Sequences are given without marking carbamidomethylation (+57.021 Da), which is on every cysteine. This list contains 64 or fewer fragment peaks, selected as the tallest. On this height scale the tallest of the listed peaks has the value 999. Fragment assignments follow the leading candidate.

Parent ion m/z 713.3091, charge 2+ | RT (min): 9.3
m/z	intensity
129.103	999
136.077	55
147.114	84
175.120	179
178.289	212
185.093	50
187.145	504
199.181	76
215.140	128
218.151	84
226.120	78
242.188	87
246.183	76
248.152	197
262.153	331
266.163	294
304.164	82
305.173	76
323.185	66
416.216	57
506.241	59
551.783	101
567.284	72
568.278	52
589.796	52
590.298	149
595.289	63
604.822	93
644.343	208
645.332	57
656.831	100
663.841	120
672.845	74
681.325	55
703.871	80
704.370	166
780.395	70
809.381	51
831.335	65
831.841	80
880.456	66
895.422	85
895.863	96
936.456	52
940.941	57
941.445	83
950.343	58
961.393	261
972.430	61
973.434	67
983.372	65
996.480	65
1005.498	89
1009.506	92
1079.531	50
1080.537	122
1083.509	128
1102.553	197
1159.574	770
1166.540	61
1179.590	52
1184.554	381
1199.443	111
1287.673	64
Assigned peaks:
* 175.120 = y1
* 983.372 = y8
* 1199.443 = y10
* 199.181 = a2
Assignment: LLSESCQESCGR (prob. 90%)
Chemical formula: C54H92N18O23S2
Calculated monoisotopic mass: 1424.6024 Da
Bond coverage: 3 of 11
From protein: Speriolin-like protein (Spatc1l, Q9D9W0)
Residues: 34-45
Species: Mus musculus
Observed mass: 1424.604 Da
Residues the ladder does not order: S3-E4, S5-G11

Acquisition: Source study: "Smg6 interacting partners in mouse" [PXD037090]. Sample origin: Mus musculus. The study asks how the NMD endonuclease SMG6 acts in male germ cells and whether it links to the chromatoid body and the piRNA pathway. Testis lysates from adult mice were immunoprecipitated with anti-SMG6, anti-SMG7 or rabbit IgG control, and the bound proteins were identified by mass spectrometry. Sample details: material: chromatoid body from testis; genotype: Smg6 germ-cell conditional knockout (Ngn3-Cre); extract: DDX4 immunoprecipitation (chromatoid body isolation). Peptides were produced with trypsin as the protease. Mass spectrometer LTQ Orbitrap Elite, fragmentation HCD.